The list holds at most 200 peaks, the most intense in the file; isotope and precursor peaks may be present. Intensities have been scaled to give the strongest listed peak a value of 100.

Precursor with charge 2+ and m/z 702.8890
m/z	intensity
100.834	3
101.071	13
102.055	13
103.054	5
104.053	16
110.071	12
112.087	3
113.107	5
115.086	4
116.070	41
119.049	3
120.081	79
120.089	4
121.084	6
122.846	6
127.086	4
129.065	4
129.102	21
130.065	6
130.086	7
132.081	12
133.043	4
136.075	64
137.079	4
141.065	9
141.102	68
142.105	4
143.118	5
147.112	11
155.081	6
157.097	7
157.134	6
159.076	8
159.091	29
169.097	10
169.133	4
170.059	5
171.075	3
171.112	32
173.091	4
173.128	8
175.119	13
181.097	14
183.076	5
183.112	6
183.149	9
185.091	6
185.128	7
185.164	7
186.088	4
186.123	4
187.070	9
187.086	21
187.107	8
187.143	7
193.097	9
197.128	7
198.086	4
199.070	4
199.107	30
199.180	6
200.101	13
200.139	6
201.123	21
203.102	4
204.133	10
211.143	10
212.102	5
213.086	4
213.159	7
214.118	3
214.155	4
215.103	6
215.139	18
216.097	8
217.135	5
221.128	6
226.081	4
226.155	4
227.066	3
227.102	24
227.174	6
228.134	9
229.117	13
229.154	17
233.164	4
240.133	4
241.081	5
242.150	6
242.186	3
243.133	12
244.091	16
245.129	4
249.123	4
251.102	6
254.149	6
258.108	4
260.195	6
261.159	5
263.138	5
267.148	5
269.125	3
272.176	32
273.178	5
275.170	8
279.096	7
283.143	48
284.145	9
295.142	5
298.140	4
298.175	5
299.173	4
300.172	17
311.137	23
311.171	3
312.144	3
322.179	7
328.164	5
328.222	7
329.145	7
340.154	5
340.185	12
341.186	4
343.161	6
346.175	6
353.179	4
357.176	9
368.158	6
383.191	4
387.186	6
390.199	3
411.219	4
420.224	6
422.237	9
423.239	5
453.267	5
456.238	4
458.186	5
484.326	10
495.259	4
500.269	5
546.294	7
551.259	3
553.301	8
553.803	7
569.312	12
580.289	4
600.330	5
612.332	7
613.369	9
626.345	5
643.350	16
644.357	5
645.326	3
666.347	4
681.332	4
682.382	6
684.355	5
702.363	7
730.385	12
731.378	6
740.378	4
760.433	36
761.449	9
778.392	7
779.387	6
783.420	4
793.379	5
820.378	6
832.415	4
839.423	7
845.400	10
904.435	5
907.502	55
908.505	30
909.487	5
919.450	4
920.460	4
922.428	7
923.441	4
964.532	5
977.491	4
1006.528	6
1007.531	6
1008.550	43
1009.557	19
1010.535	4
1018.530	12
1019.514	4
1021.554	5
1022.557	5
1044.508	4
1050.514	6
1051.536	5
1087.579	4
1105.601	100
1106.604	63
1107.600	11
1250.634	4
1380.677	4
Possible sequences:
1. LWPTFFERPLV	confident, 99%
Theoretical neutral mass: 1403.7602 Da; Share of listed intensity explained: 30%; Bond coverage: 7 of 10; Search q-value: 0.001; Protein match: Aldo-keto reductase family 1 member B10 (AKR1B10, O60218); Location: 79-89; Observed mass: 1403.763 Da; Cleavage: one end was not made by the enzyme
Explained peaks: 102.055 = imm. E, 112.087 = imm. R-NH3, 120.081 = imm. F, 121.084 = imm. F iso1, 159.091 = imm. W, 213.159 = y2-H2O+, 272.176 = a2+, 273.178 = a2+ iso1, 300.172 = b2+, 328.164 = PTF-H2O internal, 328.222 = y3+, 346.175 = PTF internal, 484.326 = y4+, 553.301 = y9++, 553.803 = y9++ iso1, 580.289 = FFER internal, 613.369 = y5+, 760.433 = y6+, 778.392 = PTFFER internal, 907.502 = y7+, 908.505 = y7+ iso1, 1008.550 = y8+, 1009.557 = y8+ iso1, 1105.601 = y9+, 1106.604 = y9+ iso1, 1107.600 = y9+ iso2

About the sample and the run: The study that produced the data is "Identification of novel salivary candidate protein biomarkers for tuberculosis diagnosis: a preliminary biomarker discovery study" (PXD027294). Biological source: Homo sapiens. Sample details: material: saliva. Digestion: trypsin. Data were collected with HCD fragmentation on Q Exactive.